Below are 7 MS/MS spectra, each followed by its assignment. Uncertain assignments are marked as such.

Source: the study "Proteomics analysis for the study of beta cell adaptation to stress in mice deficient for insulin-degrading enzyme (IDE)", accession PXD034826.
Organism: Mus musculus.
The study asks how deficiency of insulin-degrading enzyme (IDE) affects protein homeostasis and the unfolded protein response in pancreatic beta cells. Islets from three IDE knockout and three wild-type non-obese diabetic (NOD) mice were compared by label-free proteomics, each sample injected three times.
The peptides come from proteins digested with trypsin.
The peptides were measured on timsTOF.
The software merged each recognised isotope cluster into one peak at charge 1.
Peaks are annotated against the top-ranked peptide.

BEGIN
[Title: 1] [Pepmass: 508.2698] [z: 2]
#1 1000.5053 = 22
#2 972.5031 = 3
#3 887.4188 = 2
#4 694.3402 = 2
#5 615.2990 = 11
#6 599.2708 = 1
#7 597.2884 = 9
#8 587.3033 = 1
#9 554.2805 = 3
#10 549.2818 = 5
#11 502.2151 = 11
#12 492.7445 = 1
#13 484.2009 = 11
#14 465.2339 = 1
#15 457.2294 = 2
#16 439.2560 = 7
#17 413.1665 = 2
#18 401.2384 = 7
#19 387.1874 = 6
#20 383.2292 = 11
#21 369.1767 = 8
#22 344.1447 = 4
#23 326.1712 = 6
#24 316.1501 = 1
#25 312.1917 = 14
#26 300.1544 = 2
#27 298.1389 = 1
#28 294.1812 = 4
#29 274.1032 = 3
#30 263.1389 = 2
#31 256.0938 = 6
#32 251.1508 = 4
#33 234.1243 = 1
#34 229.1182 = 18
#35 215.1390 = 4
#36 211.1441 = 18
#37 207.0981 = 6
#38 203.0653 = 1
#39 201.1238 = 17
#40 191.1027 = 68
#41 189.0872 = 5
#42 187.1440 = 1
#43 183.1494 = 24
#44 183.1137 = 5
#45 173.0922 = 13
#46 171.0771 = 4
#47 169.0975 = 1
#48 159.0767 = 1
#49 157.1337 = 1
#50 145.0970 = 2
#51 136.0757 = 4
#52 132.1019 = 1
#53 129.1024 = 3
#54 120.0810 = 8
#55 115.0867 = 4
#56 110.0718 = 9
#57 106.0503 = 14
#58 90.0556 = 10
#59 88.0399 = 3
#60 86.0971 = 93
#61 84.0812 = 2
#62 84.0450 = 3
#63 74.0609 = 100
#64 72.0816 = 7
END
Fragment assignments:
- y1 +A, 90.06
- y2 +T, 191.10
- y4 +PI, 401.24
- b2 +LD, 229.12
- b4 +ID, 457.23
- b6 +SA, 615.30
- y2-H2O, 173.09
- y4-H2O, 383.23
- b6-H2O, 597.29
- b7-H2O, 694.34
- a2, 201.12
- a6, 587.30
- int SA, 159.08
- int AP, 169.10
- int PI-CO, 183.15
- int IT-CO, 187.14
- int DS, 203.07
- int PI, 211.14
- int IT, 215.14
- int DSA-H2O, 256.09
- int DSA, 274.10
- int PIT-H2O, 294.18
- int IDS-H2O, 298.14
- int PIT, 312.19
- int IDS, 316.15
- int DID, 344.14
- int IDSA, 387.19
- imm. T, 74.06
- imm. L/I, 86.10
- imm. D, 88.04
First choice: LDIDSAPITA, secure, 99%
Mass error: +1.7 ppm; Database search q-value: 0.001; Stretches of unproven order: L1-D2, I3-D4, S5-A6, P7-I8

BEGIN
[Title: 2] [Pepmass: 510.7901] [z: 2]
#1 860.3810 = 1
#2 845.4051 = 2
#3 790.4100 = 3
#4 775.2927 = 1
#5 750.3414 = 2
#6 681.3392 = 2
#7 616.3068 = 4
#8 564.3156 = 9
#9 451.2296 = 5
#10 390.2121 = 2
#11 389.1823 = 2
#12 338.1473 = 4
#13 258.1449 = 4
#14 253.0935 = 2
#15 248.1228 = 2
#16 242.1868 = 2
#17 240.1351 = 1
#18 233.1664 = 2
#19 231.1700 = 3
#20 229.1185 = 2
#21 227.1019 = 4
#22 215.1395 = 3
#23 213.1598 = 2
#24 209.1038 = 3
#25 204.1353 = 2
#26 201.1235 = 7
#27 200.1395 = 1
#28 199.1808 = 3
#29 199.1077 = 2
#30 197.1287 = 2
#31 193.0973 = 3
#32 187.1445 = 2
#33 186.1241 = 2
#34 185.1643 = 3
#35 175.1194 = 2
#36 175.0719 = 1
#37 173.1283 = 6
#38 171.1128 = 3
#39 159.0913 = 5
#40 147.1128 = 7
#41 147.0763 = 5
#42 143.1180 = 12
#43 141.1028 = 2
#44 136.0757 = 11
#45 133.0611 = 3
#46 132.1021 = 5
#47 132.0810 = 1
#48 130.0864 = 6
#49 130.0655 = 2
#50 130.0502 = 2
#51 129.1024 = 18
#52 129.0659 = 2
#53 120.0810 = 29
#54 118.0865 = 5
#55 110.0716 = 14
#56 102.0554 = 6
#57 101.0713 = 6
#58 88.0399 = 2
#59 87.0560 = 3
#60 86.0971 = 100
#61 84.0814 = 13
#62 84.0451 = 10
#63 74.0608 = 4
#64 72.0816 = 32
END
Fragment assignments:
- y1 +V, 118.09
- y2 +L, 231.17
- b2 +AH, 209.10
- b3 +E, 338.15
- b4 +I, 451.23
- b5 +L, 564.32
- b7 +PE, 790.41
- y2-H2O, 213.16
- int PE-CO, 199.11
- int PE, 227.10
- imm. V, 72.08
- imm. E-H2O, 84.05
- imm. L/I, 86.10
- imm. E, 102.06
- imm. H, 110.07
First choice: AHEILPELV, favoured, 75%

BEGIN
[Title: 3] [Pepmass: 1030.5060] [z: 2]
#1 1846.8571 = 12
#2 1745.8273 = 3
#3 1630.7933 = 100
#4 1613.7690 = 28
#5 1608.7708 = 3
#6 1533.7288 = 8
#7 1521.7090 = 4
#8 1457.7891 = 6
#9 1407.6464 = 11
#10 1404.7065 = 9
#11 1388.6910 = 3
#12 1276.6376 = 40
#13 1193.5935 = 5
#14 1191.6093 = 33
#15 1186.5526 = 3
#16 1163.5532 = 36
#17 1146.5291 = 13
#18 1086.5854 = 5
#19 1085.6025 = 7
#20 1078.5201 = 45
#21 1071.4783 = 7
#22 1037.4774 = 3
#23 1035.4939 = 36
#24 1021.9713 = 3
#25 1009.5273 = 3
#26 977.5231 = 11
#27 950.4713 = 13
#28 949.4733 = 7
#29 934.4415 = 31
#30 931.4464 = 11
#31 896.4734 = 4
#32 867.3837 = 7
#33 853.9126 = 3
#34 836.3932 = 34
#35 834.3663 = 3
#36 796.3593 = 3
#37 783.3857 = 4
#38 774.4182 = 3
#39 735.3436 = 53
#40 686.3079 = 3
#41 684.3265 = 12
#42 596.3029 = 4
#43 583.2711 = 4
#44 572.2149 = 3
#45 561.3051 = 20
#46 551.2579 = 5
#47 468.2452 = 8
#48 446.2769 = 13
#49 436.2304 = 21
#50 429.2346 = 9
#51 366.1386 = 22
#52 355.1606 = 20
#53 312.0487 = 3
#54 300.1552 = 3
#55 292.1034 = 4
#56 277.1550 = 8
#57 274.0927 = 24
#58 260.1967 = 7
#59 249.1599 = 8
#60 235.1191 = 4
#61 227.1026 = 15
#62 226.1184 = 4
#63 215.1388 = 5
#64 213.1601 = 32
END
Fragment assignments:
- y2 +LK, 260.20
- y3 +W, 446.28
- y4 +D, 561.31
- y6 +NV, 774.42
- y7 +C[Carbamidomethyl], 934.44
- y8 +T, 1035.49
- y9 +Q, 1163.55
- y10 +L, 1276.64
- y11 +Q, 1404.71
- y12 +E, 1533.73
- y13 +P, 1630.79
- y14 +D, 1745.83
- y15 +T, 1846.86
- b2 +VI, 213.16
- b4 +TD, 429.23
- b7 +PEQ, 783.39
- b8 +L, 896.47
- b14, 1613.77
- y9-NH3, 1146.53
- int IT, 215.14
- int PE, 227.10
- int PEQ, 355.16
- int PEQL, 468.25
- int PEQLQ, 596.30
First choice: VITDPEQLQTC[Carbamidomethyl]NVDWLK via the M+1 peak, probable, 90%
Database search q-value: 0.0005; Stretches of unproven order: V1-I2, N12-V13, L16-K17

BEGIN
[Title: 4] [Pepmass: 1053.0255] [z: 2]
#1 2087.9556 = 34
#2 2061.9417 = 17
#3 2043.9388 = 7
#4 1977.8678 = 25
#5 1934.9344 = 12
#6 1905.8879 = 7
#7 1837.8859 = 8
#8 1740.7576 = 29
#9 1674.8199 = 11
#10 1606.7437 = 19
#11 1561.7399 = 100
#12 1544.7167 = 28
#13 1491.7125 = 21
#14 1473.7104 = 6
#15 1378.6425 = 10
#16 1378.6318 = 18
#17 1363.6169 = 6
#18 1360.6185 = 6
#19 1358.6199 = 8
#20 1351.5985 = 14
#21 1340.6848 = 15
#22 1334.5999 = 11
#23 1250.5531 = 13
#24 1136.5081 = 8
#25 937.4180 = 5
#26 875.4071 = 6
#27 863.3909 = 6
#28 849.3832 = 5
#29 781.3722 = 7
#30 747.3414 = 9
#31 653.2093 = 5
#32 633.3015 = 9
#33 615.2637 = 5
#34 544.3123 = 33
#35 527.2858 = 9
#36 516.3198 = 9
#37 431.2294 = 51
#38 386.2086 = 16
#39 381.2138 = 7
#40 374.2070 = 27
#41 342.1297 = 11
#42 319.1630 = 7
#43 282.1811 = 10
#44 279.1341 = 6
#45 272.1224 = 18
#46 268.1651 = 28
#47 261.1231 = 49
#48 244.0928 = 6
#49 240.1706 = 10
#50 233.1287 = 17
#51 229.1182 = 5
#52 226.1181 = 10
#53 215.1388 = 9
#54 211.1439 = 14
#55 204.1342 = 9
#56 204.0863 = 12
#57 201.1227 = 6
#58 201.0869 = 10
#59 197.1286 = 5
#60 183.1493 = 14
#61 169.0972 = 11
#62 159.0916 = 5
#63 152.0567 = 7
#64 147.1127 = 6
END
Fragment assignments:
- y1 +K, 147.11
- y2 +G, 204.13
- y3 +D, 319.16
- y5 +WQ, 633.30
- y6 +N, 747.34
- y7 +Q, 875.41
- y9 +FN, 1136.51
- y10 +N, 1250.55
- y11 +T, 1351.60
- y13 +PI, 1561.74
- y13++, 781.37
- y14 +L, 1674.82
- y15 +Y, 1837.89
- y16 +P, 1934.93
- b2 +[Carbamidomethyl]-IP, 268.17
- b3 +Y, 431.23
- b4 +L, 544.31
- y13-NH3, 1544.72
- a2, 240.17
- a4, 516.32
- int LP-CO, 183.15
- int IT-H2O, 197.13
- int LP, 211.14
- int IT, 215.14
- int PY-CO, 233.13
- int QD, 244.09
- int PY, 261.12
- int PYL, 374.21
- imm. W, 159.09
First choice: [Carbamidomethyl]-IPYLPITNFNQNWQDGK, probable, 85%
Mass error: -0.6 ppm; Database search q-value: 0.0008; Stretches of unproven order: P5-I6, F9-N10, W13-Q14

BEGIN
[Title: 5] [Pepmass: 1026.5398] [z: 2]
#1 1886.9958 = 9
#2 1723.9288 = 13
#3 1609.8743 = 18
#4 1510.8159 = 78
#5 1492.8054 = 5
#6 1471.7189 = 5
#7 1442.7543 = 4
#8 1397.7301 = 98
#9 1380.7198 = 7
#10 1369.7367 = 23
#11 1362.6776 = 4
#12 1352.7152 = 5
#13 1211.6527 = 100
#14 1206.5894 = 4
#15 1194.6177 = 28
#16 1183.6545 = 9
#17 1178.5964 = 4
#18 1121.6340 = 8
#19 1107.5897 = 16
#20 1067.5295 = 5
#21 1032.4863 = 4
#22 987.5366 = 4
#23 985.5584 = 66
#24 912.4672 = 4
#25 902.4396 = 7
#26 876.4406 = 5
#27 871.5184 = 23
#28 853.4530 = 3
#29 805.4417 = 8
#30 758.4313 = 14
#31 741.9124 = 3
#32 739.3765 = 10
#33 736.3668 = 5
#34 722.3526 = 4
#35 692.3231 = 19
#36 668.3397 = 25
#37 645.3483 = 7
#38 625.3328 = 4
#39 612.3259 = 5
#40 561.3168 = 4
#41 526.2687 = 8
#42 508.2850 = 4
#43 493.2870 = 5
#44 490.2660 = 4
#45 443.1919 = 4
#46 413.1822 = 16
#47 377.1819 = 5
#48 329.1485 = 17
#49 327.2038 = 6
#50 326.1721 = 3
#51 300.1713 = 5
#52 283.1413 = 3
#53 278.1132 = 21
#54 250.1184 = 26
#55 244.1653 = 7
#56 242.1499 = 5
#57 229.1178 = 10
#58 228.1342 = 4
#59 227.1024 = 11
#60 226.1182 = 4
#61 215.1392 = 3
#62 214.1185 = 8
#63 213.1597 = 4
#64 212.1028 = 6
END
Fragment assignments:
- y2 +YF, 329.15
- y3 +N, 443.19
- y8, 1067.53
- b5, 508.29
- b6 +H, 645.35
- b7 +L, 758.43
- b8 +L, 871.52
- b9 +N, 985.56
- b9++, 493.29
- b11 +PE, 1211.65
- b12 +W, 1397.73
- b13 +L, 1510.82
- b14 +V, 1609.87
- b14++, 805.44
- b15 +N, 1723.93
- b16 +Y, 1887.00
- b11-NH3, 1194.62
- b12-NH3, 1380.72
- b13-H2O, 1492.81
- b15-H2O++, 853.45
- a11, 1183.65
- a12, 1369.74
- int NP, 212.10
- int LV, 213.16
- int VN, 214.12
- int PE, 227.10
- int LN, 228.13
- int NY-CO, 250.12
- int NY, 278.11
- int WL, 300.17
- int LVN, 327.20
- int VNY, 377.18
- int PEW, 413.18
- int LVNY, 490.27
- int PEWL, 526.27
- int PEWLV, 625.33
- int PEWLVN, 739.38
First choice: AVVHTHLLNPEWLVNYF, secure, 99%
Mass error: +1.1 ppm; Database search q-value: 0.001; Stretches of unproven order: A1-T5, P10-E11

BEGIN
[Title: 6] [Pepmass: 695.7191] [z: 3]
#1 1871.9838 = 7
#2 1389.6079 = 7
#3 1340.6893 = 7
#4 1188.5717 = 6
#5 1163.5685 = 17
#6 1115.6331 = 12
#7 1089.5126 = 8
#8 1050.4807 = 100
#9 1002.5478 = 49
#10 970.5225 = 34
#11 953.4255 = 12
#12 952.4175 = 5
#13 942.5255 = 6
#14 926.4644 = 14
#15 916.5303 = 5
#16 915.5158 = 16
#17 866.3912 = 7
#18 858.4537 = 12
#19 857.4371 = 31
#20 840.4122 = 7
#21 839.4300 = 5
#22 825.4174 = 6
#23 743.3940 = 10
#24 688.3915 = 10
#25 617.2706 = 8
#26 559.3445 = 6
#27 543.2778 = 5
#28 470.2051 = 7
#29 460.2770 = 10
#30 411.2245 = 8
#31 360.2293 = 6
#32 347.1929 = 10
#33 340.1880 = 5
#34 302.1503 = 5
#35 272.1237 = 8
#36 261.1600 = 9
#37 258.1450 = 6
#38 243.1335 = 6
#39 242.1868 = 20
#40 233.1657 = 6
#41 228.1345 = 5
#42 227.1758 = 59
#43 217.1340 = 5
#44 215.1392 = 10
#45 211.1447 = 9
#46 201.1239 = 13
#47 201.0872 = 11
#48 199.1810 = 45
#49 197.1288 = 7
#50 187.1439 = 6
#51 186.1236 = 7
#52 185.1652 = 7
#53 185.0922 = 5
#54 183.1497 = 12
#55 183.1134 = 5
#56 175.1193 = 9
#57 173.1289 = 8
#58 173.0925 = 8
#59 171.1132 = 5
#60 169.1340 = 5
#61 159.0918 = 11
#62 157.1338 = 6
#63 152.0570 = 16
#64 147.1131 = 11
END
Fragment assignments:
- y1 +K, 147.11
- y3 +AE, 347.19
- y4 +L, 460.28
- y5 +V, 559.34
- y6 +E, 688.39
- y9 +GGL, 915.52
- y10 +S, 1002.55
- y11 +I, 1115.63
- b1 +[Carbamidomethyl]-K, 186.12
- b6, 743.39
- b7 +N, 857.44
- b8 +I, 970.52
- y2-H2O, 258.15
- b3-NH3, 411.22
- b7-H2O, 839.43
- b7-NH3, 840.41
- a8, 942.53
- int GGL, 228.13
First choice: [Carbamidomethyl]-KLELSDNIISGGLEVLAEK, uncertain, 50%; alternatively K[Carbamidomethyl]LELSDNIISGGLEVLAEK, outside chance, 10%; alternatively KLE[Carbamidomethyl]LSDNIISGGLEVLAEK, outside chance, 10%
The peaks do not settle the modification site.

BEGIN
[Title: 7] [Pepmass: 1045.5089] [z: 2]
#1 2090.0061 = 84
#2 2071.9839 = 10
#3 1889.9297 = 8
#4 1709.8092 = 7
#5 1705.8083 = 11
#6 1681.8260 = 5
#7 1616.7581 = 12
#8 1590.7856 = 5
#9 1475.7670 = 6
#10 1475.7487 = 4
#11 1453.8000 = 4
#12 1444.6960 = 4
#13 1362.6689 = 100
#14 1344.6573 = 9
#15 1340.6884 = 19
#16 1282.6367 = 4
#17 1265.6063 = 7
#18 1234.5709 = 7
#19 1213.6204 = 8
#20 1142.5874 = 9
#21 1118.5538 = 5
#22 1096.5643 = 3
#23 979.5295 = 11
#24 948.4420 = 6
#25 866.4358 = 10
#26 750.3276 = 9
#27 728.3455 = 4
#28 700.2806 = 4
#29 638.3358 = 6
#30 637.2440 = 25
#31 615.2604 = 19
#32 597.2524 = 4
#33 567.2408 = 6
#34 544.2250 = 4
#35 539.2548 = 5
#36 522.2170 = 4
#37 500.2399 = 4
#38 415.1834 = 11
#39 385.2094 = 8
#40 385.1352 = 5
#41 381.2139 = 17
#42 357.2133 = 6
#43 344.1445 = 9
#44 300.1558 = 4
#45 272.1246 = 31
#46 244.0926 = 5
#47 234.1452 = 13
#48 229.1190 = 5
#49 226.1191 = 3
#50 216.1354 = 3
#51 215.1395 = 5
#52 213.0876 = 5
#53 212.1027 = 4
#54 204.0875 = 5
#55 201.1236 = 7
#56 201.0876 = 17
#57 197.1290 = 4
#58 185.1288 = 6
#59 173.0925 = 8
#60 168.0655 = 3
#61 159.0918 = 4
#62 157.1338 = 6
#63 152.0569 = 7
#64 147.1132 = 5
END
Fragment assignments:
- y9, 948.44
- b6, 539.25
- b7 +V, 638.34
- b9 +ID, 866.44
- b10 +I, 979.53
- b11 +Y, 1142.59
- b12 +A, 1213.62
- b14 +C[Carbamidomethyl]A, 1444.70
- b3-H2O, 226.12
- a3, 216.14
First choice: AATTGHVIDIYAC[Carbamidomethyl]ALDQTGL, probable, 85%
Mass error: -5.6 ppm; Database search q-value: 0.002; Stretches of unproven order: A1-H6, I8-D9, C13-A14, L15-L20